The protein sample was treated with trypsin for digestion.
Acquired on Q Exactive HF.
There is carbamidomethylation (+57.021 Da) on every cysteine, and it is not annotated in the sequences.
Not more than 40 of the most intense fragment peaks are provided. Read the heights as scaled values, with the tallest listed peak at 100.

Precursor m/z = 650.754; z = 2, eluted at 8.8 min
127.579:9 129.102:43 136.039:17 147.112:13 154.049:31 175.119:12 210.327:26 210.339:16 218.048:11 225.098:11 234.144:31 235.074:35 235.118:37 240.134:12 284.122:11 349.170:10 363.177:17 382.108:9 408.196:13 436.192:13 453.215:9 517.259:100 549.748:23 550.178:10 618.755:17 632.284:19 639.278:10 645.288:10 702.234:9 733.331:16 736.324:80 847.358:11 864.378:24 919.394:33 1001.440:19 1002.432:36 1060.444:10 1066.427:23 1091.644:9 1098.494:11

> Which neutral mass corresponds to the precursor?
By the relation M = (m/z − 1.00728) × 2, M is 1299.493 Da.

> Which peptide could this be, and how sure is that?
SM[Oxidation]M[Oxidation]GETDPADSK (0.99)

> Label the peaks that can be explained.
y1-H2O	129.102
y1	147.112
y2	234.144
b2	235.074
DPA internal	284.122
y3	349.170
b3	382.108
y5	517.259
parent-CH4SO^2	618.755
y6	632.284
y7	733.331
y9	919.394
y10-CH4SO	1002.432
y10	1066.427